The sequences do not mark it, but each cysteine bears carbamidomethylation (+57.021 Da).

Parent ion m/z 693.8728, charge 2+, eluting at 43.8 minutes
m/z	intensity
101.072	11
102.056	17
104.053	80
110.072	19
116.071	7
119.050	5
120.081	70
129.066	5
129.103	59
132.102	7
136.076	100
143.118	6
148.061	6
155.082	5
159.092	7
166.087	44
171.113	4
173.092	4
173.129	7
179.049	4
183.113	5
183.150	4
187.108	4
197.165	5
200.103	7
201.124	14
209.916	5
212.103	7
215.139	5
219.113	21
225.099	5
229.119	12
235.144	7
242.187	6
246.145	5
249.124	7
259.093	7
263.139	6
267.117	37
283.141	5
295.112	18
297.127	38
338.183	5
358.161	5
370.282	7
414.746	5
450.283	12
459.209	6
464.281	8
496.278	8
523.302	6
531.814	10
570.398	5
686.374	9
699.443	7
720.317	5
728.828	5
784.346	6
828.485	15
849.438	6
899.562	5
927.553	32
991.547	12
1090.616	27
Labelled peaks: E immonium = 102.056; M immonium = 104.053; F immonium = 120.081; Y immonium = 136.076; y1 = 166.087; internal SL-CO = 173.129; internal SL-H2O = 183.113; internal SL = 201.124; internal EV = 229.119; internal VY-CO = 235.144; b2 = 242.187; internal EE = 259.093; internal VY = 263.139; internal YM-CO = 267.117; internal YM = 295.112; y2 = 297.127; internal EEV = 358.161; b3 = 370.282; b7++ = 414.746; internal SLEE = 459.209; b8++ = 464.281; b5 = 570.398; b6 = 699.443; b7 = 828.485; a8 = 899.562; b8 = 927.553; b9 = 1090.616
Best match: KIKSLEEVYMF [very strong, 99%]
Explained intensity: 65% | Bonds covered: 8 of 10 | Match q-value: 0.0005 | Cleavage: one end was not made by the enzyme

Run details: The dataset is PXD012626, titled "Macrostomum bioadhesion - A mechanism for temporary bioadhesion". Source species: Macrostomum lignano. Sample details: strain: DV1; material: tail tissue; extract: deglycosylated. Enzymatic digestion was performed using Lys-N. For these measurements the instrument was Q Exactive and fragmentation was done by HCD.